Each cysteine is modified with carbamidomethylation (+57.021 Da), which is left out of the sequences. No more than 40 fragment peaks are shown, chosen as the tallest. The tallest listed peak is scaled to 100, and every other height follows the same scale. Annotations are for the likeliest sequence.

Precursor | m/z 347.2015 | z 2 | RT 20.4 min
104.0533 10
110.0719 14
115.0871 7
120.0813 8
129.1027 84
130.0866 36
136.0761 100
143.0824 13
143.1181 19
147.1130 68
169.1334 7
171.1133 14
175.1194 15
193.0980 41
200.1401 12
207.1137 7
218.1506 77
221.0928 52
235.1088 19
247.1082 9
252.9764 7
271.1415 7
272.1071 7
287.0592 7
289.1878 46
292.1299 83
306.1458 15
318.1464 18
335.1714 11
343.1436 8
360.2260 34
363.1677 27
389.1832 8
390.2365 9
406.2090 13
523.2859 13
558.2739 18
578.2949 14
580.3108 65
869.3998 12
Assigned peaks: 147.11 -> y1+ +K, 218.15 -> y2+ +A, 289.19 -> y3+ +A, 360.23 -> y4+ +A, 523.29 -> y5+ +Y, 580.31 -> y6+ +G, 171.11 -> b2+ +IG, 129.10 -> y1-H2O+, 130.09 -> y1-NH3+, 200.14 -> y2-H2O+, 143.12 -> a2+, 115.09 -> AA-CO internal, 143.08 -> AA internal, 193.10 -> GY-CO internal, 207.11 -> YA-CO internal, 221.09 -> GY internal, 235.11 -> YA internal, 292.13 -> GYA internal, 306.15 -> YAA internal, 363.17 -> GYAA internal, 136.08 -> imm. Y
Putative peptide: IGYAAAK
Est. probability: 0.99
Modifications: none
Calculated mass: 692.3857 Da
Mass error: +3.9 ppm
Share of listed intensity explained: 81%
Bonds covered: 6 of 6
Neutral mass: 692.388 Da
Residues the ladder does not order: none

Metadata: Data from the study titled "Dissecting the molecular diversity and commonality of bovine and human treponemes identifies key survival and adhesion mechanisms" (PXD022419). Experimental condition: material: cell pellet. The proteins underwent trypsin digestion. The experiment used Q Exactive as its mass spectrometer.